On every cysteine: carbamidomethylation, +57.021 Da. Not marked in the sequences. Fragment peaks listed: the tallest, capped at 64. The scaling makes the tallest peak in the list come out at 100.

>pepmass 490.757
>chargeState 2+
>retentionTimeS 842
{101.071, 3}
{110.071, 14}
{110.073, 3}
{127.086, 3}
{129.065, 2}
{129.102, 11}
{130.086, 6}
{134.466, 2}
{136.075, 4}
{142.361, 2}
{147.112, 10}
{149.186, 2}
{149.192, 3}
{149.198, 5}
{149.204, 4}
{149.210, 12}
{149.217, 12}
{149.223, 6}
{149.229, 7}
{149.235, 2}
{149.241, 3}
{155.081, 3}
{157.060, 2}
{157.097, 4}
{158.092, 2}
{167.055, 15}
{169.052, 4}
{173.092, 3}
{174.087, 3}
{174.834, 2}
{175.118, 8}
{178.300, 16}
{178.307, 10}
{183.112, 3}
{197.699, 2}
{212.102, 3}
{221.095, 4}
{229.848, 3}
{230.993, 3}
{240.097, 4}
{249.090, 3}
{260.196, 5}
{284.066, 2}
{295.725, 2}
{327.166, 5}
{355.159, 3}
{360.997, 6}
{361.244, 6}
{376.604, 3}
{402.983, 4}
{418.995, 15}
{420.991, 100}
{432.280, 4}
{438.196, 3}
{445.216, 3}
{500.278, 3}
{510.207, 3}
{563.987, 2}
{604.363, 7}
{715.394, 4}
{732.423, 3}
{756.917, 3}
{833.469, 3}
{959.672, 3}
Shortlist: {"M(ox)TQTAATIK": "90%"}
Modifications: oxidation on M1; Molecular formula: C40H73N11O15S; Calculated monoisotopic mass: 979.5008 Da; Backbone bonds with an ion: 7 of 8; Protein match: Tyrosinase copper-binding domain-containing protein (O3P69_015398, A0AAW0T4D3); Protein positions: 181-189; Protein's organism: Scylla paramamosain
Matched peaks: 101.071 is immonium Q | 129.102 is y1-H2O | 130.086 is y1-NH3 | 147.112 is y1 | 221.095 is a2 | 249.090 is b2 | 260.196 is y2 | 361.244 is y3 | 432.280 is y4 | 604.363 is y6 | 715.394 is y7-NH3 | 732.423 is y7 | 833.469 is y8

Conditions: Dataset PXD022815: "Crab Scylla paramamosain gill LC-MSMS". Taxon: Scylla paramamosain. The digest was prepared with trypsin. Fragmentation: HCD; instrument: Orbitrap Fusion Lumos.